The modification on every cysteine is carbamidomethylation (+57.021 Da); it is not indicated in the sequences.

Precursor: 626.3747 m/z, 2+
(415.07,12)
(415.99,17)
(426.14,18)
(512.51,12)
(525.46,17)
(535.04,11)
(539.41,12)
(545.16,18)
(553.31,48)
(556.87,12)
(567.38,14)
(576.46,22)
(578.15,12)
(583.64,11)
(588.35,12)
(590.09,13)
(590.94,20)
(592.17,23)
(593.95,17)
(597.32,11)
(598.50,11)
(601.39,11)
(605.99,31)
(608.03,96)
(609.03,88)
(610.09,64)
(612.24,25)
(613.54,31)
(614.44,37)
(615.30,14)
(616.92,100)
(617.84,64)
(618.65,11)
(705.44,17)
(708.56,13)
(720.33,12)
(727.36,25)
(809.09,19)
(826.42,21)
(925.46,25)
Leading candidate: NLVVVSSPPLAR
Reliability: secure, 98%
PTMs: none
Molecular formula: C56H98N16O16
Precursor error: +0.1 ppm
Precursor neutral mass: 1250.735 Da
Identified fragments: 553.31 [y5] | 612.24 [b6] | 925.46 [y9] | 727.36 [y7] | 826.42 [y8] | 426.14 [b4]

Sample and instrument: Digestion was done with trypsin. Dissociation method: CID. Fragments were measured at unit resolution, so match them within 0.5 m/z.